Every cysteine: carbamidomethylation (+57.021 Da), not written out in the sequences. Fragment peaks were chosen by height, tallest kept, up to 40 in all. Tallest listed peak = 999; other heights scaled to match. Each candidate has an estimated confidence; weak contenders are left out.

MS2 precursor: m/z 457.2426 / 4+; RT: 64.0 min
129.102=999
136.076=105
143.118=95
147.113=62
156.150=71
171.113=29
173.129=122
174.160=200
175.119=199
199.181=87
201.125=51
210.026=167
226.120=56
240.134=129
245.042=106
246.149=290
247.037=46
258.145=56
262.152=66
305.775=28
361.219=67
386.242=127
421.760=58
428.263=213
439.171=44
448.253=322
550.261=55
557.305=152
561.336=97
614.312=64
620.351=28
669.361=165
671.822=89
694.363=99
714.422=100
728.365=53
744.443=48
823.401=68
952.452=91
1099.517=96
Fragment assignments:
y1 +R 175.119
y4 +GPV 428.263
y5 +E 557.305
y6 +H 694.363
y7 +E 823.401
y8 +E 952.452
y9 +F 1099.517
y9(2+) 550.261
y10(2+) +K 614.312
y11(2+) +D 671.822
b2 +IG 171.113
b3 +S 258.145
b13(2+) 728.365
b3-18 240.134
a2 143.118
Sequence: IGSLIDKFEEHEGPVR
Estimated confidence: 99%
Other contenders: nothing close
Mods: none; Elemental formula: C81H128N22O26; Calculated monoisotopic mass: 1824.9370 Da; Error: +2.3 ppm; Taxon: Toxoplasma gondii; Neutral mass: 1824.941 Da; Order not shown by the fragments: I1-G2, P14-V15

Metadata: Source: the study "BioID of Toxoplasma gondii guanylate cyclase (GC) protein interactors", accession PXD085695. Derived from Toxoplasma gondii RH. Tachyzoites grown in HFF with 160 µM biotin for 18 h, lysed in RIPA; streptavidin magnetic bead capture, stringent washes, on-bead trypsin digestion; nanoLC-MS/MS on CSH C18 (2 h gradient), Q Exactive HF. Experimental condition: strain: RH; material: tachyzoites (purified from human foreskin fibroblasts); treatment: biotin 160 µM; time: 18 h; medium: D10 medium on human foreskin fibroblasts; extract: streptavidin pull-down of biotinylated proteins, on-bead trypsin digest. Proteolysis: trypsin.